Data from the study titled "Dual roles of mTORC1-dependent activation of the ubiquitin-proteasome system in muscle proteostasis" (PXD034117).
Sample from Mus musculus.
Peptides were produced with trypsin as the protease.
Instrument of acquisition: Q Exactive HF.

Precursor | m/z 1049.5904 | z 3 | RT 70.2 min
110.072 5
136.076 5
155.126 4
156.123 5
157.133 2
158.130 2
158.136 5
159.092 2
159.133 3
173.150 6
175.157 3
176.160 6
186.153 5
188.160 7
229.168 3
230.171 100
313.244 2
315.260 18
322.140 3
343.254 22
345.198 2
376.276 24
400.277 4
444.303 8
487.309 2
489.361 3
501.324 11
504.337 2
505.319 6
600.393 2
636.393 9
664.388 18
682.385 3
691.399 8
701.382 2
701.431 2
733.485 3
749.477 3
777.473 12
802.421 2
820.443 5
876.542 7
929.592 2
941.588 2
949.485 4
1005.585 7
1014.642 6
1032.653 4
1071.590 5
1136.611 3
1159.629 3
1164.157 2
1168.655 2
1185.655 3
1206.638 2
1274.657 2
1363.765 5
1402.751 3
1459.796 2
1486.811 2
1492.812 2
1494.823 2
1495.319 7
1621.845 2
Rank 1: [TMT6plex]-ITGYIVEYK[TMT6plex]EEGK[TMT6plex]EEWEK[TMT6plex]
Estimated confidence: 0.99
Error: +4.3 ppm
Cleavages seen: 16 of 17
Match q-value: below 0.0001
Source protein: Titin (Ttn, A2ASS6)
Location: 18241-18258
Observed mass: 3145.749 Da
Ion assignments:
  376.276 y1
  505.319 y2
  691.399 y3
  820.443 y4
  949.485 y5
  1363.765 y7
  682.385 y7^2+
  1492.812 y8
  1621.845 y9
  1071.590 y11^2+
  1185.655 y13^2+
  1402.751 y17^2+
  343.254 b1
  444.303 b2
  501.324 b3
  664.388 b4
  777.473 b5
  876.542 b6
  1005.585 b7
  1168.655 b8
  1164.157 b14^2+
  487.309 y2-18
  315.260 a1
  636.393 a4
  749.477 a5
  322.140 int TGY
  136.076 imm(Y)
  159.092 imm(W)
  230.171 intact tag